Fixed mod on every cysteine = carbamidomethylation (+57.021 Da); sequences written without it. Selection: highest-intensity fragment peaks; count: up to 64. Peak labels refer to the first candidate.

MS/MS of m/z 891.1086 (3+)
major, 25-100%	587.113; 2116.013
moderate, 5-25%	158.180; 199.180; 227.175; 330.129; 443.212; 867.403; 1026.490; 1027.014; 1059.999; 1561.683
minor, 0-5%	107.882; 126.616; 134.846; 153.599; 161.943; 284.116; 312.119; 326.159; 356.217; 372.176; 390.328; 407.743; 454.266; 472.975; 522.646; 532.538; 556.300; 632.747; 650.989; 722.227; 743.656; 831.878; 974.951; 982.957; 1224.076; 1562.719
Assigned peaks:
199.18,a2
227.18,b2
312.12,int EEA-H2O
330.13,int EEA
356.22,b3
372.18,int IEE
443.21,int IEEA
454.27,int PATIA
556.30,b5
831.88,y14 2+
867.40,y15 2+
2116.01,y19
Potential peptides: {"IIEEAPATIATPAVFEHM(ox)EQCAVK": 0.90}
Modified residues: oxidation on M18 | Elemental formula: C117H187N29O38S2 | Theoretical neutral mass: 2670.3033 Da | Share of listed intensity explained: 56% | Cleavages seen: 5 of 23 | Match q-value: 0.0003 | From protein: Acetyl-CoA carboxylase 1 (ACACA, Q13085)

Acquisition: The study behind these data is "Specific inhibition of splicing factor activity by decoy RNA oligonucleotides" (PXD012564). The sample analysed here came from Homo sapiens. Conditions of this sample: strain: HEK293; material: nuclear extract; extract: biotinylated RNA oligonucleotide pull-down. Digestion enzyme: trypsin. Instrument for these spectra: Q Exactive. Fragments with a clear isotope pattern were recalculated as singly charged ions.